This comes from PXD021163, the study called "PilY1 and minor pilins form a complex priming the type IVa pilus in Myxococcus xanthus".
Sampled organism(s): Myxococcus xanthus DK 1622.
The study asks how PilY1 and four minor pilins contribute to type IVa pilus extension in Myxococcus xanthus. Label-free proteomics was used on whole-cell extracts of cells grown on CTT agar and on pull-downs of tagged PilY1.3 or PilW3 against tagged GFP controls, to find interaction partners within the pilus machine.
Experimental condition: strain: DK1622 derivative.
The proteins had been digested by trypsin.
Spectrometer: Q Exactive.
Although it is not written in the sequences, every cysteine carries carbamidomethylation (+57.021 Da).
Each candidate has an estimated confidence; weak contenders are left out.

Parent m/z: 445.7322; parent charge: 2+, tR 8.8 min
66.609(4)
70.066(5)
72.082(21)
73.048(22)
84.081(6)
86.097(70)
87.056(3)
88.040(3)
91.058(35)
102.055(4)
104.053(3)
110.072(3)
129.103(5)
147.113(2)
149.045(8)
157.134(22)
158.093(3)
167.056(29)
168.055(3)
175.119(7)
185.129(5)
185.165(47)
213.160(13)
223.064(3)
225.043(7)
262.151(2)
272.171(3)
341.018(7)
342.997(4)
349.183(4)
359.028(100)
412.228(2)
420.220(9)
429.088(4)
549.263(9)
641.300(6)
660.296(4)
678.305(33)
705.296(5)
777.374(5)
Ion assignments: 175.119 y(1) +R; 262.151 y(2) +S; 349.183 y(3) +S; 420.220 y(4) +A; 549.263 y(5) +E; 678.305 y(6) +E; 777.374 y(7) +V; 213.160 b(2) +LV; 158.093 y(1)-NH3; 660.296 y(6)-H2O; 185.165 a(2); 72.082 immonium V; 86.097 immonium L/I; 102.055 immonium E
Peptide: LVEEASSR 99%
Molecular formula: C36H63N11O15 | Matched intensity: 44% | Bonds covered: 7 of 7 | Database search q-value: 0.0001 | From protein: SAM-dependent methyltransferase (MXAN_5681, Q1D0K4) | Protein positions: 53-60 | Neutral mass: 889.450 Da | Order not shown by the fragments: none